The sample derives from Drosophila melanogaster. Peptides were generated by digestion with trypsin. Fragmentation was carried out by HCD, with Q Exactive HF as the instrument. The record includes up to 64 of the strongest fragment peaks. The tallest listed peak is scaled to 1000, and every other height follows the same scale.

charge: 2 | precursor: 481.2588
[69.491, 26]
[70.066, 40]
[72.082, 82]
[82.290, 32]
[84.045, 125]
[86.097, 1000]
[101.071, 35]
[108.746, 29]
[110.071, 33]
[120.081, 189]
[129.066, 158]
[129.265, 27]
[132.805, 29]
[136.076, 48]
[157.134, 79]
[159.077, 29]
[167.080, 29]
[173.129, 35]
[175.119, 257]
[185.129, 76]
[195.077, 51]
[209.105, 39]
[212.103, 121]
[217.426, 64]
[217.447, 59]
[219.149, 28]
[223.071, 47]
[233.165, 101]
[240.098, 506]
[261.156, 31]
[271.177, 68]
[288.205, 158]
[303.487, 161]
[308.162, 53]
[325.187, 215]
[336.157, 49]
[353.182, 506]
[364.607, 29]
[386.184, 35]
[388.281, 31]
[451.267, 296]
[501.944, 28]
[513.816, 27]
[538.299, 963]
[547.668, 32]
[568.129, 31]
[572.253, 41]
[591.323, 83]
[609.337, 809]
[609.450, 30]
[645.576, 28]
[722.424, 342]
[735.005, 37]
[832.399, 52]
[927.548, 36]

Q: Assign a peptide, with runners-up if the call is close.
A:
1) [-17.0265]-QQLASYIR (99%)

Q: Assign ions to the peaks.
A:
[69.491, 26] [?]
[70.066, 40] [?]
[72.082, 82] [?]
[82.290, 32] [?]
[84.045, 125] [a1]
[86.097, 1000] [immonium L/I]
[101.071, 35] [immonium Q]
[108.746, 29] [?]
[110.071, 33] [?]
[120.081, 189] [?]
[129.066, 158] [?]
[129.265, 27] [?]
[132.805, 29] [?]
[136.076, 48] [immonium Y]
[157.134, 79] [internal-LA-CO]
[159.077, 29] [internal-AS]
[167.080, 29] [?]
[173.129, 35] [?]
[175.119, 257] [y1]
[185.129, 76] [internal-LA]
[195.077, 51] [?]
[209.105, 39] [?]
[212.103, 121] [a2]
[217.426, 64] [?]
[217.447, 59] [?]
[219.149, 28] [?]
[223.071, 47] [b2-NH3]
[233.165, 101] [?]
[240.098, 506] [b2]
[261.156, 31] [?]
[271.177, 68] [y2-NH3]
[288.205, 158] [y2]
[303.487, 161] [?]
[308.162, 53] [?]
[325.187, 215] [a3]
[336.157, 49] [b3-NH3]
[353.182, 506] [b3]
[364.607, 29] [?]
[386.184, 35] [?]
[388.281, 31] [?]
[451.267, 296] [y3]
[501.944, 28] [?]
[513.816, 27] [?]
[538.299, 963] [y4]
[547.668, 32] [?]
[568.129, 31] [?]
[572.253, 41] [?]
[591.323, 83] [y5-H2O]
[609.337, 809] [y5]
[609.450, 30] [?]
[645.576, 28] [?]
[722.424, 342] [y6]
[735.005, 37] [?]
[832.399, 52] [?]
[927.548, 36] [?]

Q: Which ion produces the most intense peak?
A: The ion immonium L/I accounts for m/z 86.097: the immonium ion of leucine or isoleucine.

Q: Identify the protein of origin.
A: LD43819p (Dmel\CG1416, Q9V9Q4), residues 149 to 156.

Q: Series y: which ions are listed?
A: y1, y2, y3, y4, y5 and y6.

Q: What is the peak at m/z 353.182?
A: The peak at m/z 353.182 is assigned to b3, which represents the first 3 residues (QQL), charge 1+.